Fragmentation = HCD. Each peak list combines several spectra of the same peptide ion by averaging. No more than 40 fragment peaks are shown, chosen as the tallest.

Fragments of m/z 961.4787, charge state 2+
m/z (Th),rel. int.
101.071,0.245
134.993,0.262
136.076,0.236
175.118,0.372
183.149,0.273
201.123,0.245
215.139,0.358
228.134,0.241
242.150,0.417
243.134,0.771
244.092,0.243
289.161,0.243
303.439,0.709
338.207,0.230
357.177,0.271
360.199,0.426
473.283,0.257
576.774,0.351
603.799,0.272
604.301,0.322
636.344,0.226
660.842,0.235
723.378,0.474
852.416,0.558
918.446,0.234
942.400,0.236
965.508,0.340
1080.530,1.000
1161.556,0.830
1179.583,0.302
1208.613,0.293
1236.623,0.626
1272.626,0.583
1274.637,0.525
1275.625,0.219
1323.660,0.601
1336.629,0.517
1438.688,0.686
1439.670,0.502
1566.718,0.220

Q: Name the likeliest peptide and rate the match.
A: ELLQDSGVDIESYLANR 0.99

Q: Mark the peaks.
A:
m/z 175.118: y1
m/z 289.161: y2
m/z 360.199: y3
m/z 473.283: y4
m/z 636.344: y5
m/z 723.378: y6
m/z 852.416: y7
m/z 965.508: y8
m/z 1080.530: y9
m/z 1236.623: y11
m/z 1323.660: y12
m/z 1438.688: y13
m/z 243.134: b2
m/z 338.207: b3-H2O
m/z 215.139: a2
m/z 242.150: internal LQ
m/z 244.092: internal QD
m/z 357.177: internal LQD
m/z 101.071: imm Q
m/z 136.076: imm Y
m/z 1439.670: y13 isotope

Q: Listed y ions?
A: y1, y2, y3, y4, y5, y6, y7, y8, y9, y11, y12 and y13.

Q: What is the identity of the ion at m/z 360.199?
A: The signal at m/z 360.199 is annotated y3: the last 3 residues (ANR), charge 1+.

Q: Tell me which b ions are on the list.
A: b2.